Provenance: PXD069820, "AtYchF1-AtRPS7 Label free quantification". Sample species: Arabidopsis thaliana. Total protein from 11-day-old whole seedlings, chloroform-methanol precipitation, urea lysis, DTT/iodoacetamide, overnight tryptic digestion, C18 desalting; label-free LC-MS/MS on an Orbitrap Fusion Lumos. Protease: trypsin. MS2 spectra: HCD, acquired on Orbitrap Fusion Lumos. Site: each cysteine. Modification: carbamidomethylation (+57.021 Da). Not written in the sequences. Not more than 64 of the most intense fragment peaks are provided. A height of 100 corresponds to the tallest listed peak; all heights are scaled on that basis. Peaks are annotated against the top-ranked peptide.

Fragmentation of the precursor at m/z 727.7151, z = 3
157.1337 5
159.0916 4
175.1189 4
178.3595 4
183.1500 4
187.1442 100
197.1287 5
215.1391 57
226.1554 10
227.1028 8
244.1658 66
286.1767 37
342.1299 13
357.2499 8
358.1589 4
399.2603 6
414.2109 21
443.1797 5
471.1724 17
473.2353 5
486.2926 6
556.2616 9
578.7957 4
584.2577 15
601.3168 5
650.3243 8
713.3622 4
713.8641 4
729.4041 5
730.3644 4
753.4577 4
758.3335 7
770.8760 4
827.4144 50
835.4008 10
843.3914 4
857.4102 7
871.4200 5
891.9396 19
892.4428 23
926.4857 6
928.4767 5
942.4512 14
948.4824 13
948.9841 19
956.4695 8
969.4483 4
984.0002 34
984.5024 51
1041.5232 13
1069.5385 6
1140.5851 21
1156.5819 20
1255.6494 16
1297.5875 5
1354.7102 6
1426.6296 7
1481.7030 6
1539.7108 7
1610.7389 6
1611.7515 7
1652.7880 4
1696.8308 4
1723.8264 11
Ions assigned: 244.1658 [y2 +PK]; 357.2499 [y3 +L]; 486.2926 [y4 +E]; 601.3168 [y5 +D]; 730.3644 [y6 +E]; 827.4144 [y7 +P]; 414.2109 [y7++]; 926.4857 [y8 +V]; 1140.5851 [y10 +DV]; 713.3622 [y12++ +RE]; 770.8760 [y13++ +D]; 835.4008 [y14++ +E]; 891.9396 [y15++ +L]; 948.4824 [y16++ +I]; 984.0002 [y17++ +A]; 215.1391 [b2 +TL]; 286.1767 [b3 +A]; 399.2603 [b4 +I]; 1156.5819 [b10]; 578.7957 [b10++]; 1255.6494 [b11 +V]; 1354.7102 [b12 +V]; 226.1554 [y2-H2O]; 197.1287 [b2-H2O]; 187.1442 [a2]; 227.1028 [int(PE)]; 342.1299 [int(PED)]; 358.1589 [int(LED)]; 471.1724 [int(PEDE)]; 584.2577 [int(PEDEL)]; 713.8641 [y12++ isotope]; 892.4428 [y15++ isotope]; 948.9841 [y16++ isotope]; 984.5024 [y17++ isotope]
Rank 1: TLAILEDREDVVPEDELPK [99%]
Modifications: none
Chemical formula: C95H157N23O35
Monoisotopic mass: 2180.1212 Da
Explained intensity: 79%
Cleavages seen: 15 of 18
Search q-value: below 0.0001
Organism: Arabidopsis thaliana
Order taken from the database: T1-L2, R8-E9, P18-K19